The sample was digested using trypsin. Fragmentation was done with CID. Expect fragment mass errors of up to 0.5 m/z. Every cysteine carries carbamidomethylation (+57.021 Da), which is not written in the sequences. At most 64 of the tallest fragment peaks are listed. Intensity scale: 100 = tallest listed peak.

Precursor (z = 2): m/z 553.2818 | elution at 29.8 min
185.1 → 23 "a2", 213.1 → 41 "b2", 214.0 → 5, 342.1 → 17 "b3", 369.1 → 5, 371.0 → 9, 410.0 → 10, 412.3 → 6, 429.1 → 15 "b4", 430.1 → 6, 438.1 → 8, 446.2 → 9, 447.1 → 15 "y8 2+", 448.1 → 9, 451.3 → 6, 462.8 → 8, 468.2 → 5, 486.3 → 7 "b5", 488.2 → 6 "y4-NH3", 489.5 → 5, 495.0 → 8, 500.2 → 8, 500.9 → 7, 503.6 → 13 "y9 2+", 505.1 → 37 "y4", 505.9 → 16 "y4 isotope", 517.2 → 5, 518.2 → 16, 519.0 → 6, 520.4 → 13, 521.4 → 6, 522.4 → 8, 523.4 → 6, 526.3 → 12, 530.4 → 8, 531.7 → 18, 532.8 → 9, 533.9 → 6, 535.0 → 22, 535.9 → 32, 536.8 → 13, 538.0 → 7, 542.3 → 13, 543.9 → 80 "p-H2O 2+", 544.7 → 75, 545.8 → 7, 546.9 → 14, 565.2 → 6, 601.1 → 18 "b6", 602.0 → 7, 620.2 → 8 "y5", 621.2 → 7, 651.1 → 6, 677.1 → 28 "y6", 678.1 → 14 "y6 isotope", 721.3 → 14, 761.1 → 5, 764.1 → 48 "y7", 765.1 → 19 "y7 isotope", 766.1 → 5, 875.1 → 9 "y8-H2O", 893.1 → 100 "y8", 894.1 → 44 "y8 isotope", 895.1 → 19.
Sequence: VLESGDPNFK
Estimated probability: 0.99
Elemental formula: C49H76N12O17 | Mass error: +3.5 ppm | Cleavages seen: 6 of 9 | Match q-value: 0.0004 | Stretches of unproven order: P7-K10